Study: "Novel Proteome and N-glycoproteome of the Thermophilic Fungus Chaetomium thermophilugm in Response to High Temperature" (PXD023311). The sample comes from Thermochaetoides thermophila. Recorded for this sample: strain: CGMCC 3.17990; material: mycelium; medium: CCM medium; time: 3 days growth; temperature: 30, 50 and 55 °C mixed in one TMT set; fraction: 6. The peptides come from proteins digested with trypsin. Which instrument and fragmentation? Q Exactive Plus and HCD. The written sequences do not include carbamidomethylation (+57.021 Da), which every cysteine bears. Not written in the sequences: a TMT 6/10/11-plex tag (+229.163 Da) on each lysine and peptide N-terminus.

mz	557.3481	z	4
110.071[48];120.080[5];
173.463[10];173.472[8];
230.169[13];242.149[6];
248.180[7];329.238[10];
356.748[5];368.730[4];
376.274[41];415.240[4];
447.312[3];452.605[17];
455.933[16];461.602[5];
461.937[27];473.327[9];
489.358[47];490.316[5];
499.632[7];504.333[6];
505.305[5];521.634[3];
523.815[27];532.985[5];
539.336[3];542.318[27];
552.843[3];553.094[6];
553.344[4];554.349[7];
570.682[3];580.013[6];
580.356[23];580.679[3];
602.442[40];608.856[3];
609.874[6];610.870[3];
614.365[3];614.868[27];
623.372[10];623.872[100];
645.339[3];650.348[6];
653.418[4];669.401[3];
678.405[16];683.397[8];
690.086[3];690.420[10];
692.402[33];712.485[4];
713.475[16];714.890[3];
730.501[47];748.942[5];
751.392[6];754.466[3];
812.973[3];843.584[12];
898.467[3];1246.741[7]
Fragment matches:
- 376.274: y1 +K
- 489.358: y2 +I
- 602.442: y3 +I
- 730.501: y4 +Q
- 843.584: y5 +I
- 523.815: b6++
- 580.356: b7++ +L
- 1246.741: b8 +S
- 623.872: b8++
- 692.402: b9++ +H
- 461.937: b9+++
- 748.942: b10++ +I
- 499.632: b10+++
- 812.973: b11++ +Q
- 542.318: b11+++
- 580.013: b12+++ +I
- 713.475: y4-NH3
- 614.868: b8-H2O++
- 683.397: b9-H2O++
- 552.843: prec-H2O++++
- 553.094: prec-NH3++++
- 242.149: int. IQ
- 110.071: Imm-H
- 230.169: tag ion
- 553.344: prec-NH3++++ iso1
Candidates, best first:
1. LKGSSDLSHIQIIK	99%
Mods: only the fixed ones | Calculated mass: 2225.3716 Da | Intensity explained: 72% | Organism: Chaetomium thermophilum | Precursor neutral mass: 2225.363 Da | Order not fixed by the main ion series: L1-D6